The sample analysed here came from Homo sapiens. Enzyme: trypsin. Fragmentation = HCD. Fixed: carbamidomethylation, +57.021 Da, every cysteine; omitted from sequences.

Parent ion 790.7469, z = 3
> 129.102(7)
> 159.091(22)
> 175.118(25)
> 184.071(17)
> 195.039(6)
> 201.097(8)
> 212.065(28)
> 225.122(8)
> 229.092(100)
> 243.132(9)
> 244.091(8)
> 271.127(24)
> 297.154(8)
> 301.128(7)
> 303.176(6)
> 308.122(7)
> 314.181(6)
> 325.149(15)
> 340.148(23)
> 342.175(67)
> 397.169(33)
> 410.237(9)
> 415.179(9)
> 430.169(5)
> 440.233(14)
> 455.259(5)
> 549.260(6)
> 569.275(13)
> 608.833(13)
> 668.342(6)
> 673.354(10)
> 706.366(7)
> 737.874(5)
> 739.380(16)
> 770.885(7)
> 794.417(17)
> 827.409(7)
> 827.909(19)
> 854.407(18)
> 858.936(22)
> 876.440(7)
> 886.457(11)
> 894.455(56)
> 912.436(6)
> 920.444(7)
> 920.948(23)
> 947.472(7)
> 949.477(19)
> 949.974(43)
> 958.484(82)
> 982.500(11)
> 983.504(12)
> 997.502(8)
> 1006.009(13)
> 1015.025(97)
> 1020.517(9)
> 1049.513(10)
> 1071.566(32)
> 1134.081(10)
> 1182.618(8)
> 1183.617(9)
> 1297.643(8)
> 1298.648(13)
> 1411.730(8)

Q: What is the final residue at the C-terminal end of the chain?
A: Arginine [R].

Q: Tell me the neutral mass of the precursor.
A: 2369.219 Da, from (m/z − 1.00728) × 3.

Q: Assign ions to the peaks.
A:
mz,ion
175.118,y1
876.440,y7
947.472,y8
608.833,y10^2
673.354,y11^2
737.874,y12^2
794.417,y13^2
858.936,y14^2
894.455,y15^2
958.484,y16^2
1015.025,y17^2
1071.566,y18^2
229.092,b2
342.175,b3
455.259,b4
983.504,b17^2
949.477,y16-H2O^2
949.974,y16-NH3^2
212.065,b2-NH3
325.149,b3-NH3
739.380,b13-NH3^2
201.097,a2
314.181,a3
225.122,internal-EI-H2O
243.132,internal-EI

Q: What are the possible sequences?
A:
1) [Carbamyl]-ANLLQAEIEELRATLEQTER (high, 99%)

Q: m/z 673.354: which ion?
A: It is y11^2 at m/z 673.354: the last 11 residues (ELRATLEQTER), charge 2+.

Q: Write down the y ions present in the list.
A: y1, y7, y8, y10, y11, y12, y13, y14, y15, y16, y17 and y18.